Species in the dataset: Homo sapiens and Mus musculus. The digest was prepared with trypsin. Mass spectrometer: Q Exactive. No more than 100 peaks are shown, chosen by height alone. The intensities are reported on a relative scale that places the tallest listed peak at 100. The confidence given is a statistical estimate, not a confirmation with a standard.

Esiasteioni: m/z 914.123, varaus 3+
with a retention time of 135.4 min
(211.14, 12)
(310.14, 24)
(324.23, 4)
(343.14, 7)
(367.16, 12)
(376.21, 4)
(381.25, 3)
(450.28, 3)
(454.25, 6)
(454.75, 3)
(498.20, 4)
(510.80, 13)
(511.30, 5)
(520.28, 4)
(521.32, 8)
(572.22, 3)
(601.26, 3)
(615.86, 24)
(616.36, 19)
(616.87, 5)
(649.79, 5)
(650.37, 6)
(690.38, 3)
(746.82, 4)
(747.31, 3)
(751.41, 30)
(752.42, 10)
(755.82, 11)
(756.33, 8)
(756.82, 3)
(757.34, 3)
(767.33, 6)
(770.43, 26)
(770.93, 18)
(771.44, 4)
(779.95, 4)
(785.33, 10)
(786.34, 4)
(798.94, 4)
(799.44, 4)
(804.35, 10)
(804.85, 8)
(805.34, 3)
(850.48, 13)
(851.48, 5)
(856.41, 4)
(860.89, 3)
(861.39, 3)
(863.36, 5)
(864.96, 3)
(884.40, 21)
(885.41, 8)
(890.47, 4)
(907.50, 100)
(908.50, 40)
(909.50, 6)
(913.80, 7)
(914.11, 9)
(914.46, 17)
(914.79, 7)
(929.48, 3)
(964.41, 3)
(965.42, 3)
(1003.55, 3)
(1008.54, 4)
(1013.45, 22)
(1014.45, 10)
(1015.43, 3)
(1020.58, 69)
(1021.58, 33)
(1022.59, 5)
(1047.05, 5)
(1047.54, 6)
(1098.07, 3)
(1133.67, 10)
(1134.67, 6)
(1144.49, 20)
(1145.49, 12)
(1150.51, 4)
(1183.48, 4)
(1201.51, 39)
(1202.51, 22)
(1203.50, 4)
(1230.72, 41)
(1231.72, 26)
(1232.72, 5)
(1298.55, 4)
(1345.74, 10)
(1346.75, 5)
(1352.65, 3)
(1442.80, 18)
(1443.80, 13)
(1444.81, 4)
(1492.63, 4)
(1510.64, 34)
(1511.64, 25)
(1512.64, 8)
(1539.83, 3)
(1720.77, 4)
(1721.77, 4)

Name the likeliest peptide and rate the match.
SSWWTHVEMGPPDPILGVTEAFKR
Probability: 0.99

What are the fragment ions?
mz,ion
907.50,y8
1020.58,y9
1230.72,y11
908.50,y8 isotope
1201.51,b10
1510.64,b13
1021.58,y9 isotope
751.41,y6
770.43,y14++
1231.72,y11 isotope
1511.64,b13 isotope
310.14,PPD internal
615.86,y11++
1202.51,b10 isotope
1013.45,b8
884.40,b7
1144.49,b9
616.36,y11++ isotope
770.93,y14++ isotope
1442.80,y13
850.48,y7
510.80,y9++
1443.80,y13 isotope
1145.49,b9 isotope
367.16,GPPD internal
211.14,PI internal
755.82,b13++
1014.45,b8 isotope
752.42,y6 isotope
1133.67,y10
804.35,b14++
1345.74,y12
785.33,b6
804.85,b14++ isotope
521.32,y4
885.41,b7 isotope
756.33,b13++ isotope
1512.64,b13 2nd isotope
343.14,b3-H2O
1047.54,y19++ isotope
454.25,y8++
909.50,y8 2nd isotope
1134.67,y10 isotope
767.33,b6-H2O
649.79,b11++
1232.72,y11 2nd isotope
1047.05,y19++
1022.59,y9 2nd isotope
851.48,y7 isotope
616.87,y11++ 2nd isotope
511.30,y9++ isotope
1346.75,y12 isotope
324.23,PIL internal
746.82,b13-H2O++
799.44,y15++ isotope
798.94,y15++
856.41,a7
771.44,y14++ 2nd isotope
1203.50,b10 2nd isotope
376.21,y6++
1720.77,b15
1721.77,b15 isotope
890.47,y8-NH3
786.34,b6 isotope
1444.81,y13 2nd isotope
1492.63,b13-H2O
520.28,PPDPI internal
1183.48,b10-H2O
1298.55,b11
757.34,a6
381.25,PILG internal
747.31,b13-H2O++ isotope
860.89,b15++
601.26,b10++
861.39,b15++ isotope
1003.55,y9-NH3
756.82,b13++ 2nd isotope
454.75,y8++ isotope
450.28,y3

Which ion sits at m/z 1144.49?
That peak, m/z 1144.49, is b9: the first 9 residues (SSWWTHVEM), charge 1+.